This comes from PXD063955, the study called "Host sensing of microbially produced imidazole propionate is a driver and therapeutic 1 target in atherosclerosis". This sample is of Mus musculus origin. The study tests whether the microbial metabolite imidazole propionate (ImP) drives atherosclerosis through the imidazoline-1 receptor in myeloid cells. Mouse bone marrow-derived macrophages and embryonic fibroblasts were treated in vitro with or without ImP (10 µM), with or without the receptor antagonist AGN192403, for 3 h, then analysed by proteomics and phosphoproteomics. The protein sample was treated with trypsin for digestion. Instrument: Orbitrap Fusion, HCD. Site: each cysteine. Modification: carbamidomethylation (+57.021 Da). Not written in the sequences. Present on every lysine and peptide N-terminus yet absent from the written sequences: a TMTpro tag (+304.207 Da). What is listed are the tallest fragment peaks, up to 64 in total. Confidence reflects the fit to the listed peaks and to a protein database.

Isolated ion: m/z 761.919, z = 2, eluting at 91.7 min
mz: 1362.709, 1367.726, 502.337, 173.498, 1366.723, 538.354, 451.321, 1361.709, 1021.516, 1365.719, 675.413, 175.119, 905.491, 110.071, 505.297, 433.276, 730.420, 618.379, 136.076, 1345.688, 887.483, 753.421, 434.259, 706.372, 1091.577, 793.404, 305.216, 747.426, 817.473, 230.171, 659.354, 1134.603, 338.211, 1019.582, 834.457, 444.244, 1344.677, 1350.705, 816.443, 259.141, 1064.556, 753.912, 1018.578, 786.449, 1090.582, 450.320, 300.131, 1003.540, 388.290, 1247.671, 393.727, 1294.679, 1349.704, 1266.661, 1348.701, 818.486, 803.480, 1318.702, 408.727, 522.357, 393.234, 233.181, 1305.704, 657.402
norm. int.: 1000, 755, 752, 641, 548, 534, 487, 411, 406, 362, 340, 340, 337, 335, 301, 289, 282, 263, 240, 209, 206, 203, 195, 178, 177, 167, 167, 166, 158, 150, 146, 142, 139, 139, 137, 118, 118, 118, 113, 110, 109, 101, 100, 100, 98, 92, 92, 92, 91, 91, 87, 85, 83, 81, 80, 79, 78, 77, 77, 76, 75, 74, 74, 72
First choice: QSGESIDIITR
P(correct): 90%
Monoisotopic mass: 1521.8323 Da | Intensity explained: 23% | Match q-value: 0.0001 | From protein: DNA damage-binding protein 1 (Ddb1, Q3U1J4) | Residues: 93-103 | Taxon: Mus musculus
Ion assignments: {"175.119": "y1", "259.141": "y2-NH3", "305.216": "intact tag", "433.276": "b1", "502.337": "y4", "706.372": "b4", "753.421": "p-NH3++", "793.404": "b5", "817.473": "y7", "1003.540": "y9", "1021.516": "b7", "1090.582": "y10", "1134.603": "b8", "1247.671": "b9"}
Apparently also in the isolation window: EAIESAIGGNAYQHSK (3+), giving y1 451.321, b2 505.297, y2 538.354, b3 618.379, y3 675.413, b4 747.426, b5 834.457, b6 905.491, b7 1018.578